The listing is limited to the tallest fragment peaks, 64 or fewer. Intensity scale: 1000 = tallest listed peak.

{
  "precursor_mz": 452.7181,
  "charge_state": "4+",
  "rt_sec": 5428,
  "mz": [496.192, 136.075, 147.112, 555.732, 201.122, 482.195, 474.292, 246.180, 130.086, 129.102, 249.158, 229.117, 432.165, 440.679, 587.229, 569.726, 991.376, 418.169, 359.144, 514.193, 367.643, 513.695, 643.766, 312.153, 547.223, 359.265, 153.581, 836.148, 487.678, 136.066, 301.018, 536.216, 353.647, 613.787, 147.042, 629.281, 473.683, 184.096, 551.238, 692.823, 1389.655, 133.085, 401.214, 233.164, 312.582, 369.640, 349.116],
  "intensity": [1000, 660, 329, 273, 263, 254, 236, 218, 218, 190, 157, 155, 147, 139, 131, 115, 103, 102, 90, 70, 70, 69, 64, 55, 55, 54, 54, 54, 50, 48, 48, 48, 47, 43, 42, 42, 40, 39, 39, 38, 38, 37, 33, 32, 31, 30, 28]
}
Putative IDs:
- YLFGTNEQFPVDIVK with a calcium ion in place of two protons (+37.947 Da) (unlocalised)	0.90
Taxon: Nitrospira moscoviensis
Ions assigned: 129.102 = y1-H2O, 130.086 = y1-NH3, 136.075 = Imm-Y, 147.112 = y1, 246.180 = y2, 249.158 = a2, 312.153 = internal PVD, 359.265 = y3, 474.292 = y4, 613.787 = y10++, 692.823 = y12++, 991.376 = b8

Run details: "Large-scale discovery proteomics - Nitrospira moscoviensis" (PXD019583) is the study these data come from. Organism of origin: Nitrospira moscoviensis. The sample: run type: fraction series; strain: M-1; genome: NZ_CP011801.1; material: cells; medium: NOB mineral salts medium with nitrite; setting: membrane bioreactor, steady state; extract: soluble protein fraction, high pH reversed-phase fractionated; fraction: high pH fraction 6. The peptides come from proteins digested with trypsin. Run on Q Exactive.